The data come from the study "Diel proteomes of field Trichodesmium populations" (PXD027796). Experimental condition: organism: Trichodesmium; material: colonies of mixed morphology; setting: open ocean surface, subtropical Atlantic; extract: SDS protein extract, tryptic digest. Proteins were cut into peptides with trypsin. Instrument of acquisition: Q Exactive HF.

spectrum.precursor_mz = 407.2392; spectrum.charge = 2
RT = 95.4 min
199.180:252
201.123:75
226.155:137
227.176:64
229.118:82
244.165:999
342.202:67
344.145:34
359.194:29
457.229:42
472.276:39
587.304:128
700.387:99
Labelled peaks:
a2: 199.180
LD-CO internal: 201.123
y2-H2O: 226.155
b2: 227.176
LD internal: 229.118
y2: 244.165
b3: 342.202
DLD internal: 344.145
y3: 359.194
LDLD internal: 457.229
y4: 472.276
y5: 587.304
y6: 700.387
Proposed peptides:
  ILDLDPK (0.99)
Modifications: none; Mass error: -0.6 ppm; Explained intensity: 100%; Bond coverage: 5 of 6; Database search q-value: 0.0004; Observed mass: 812.464 Da; Residues whose order the peaks leave open: P6-K7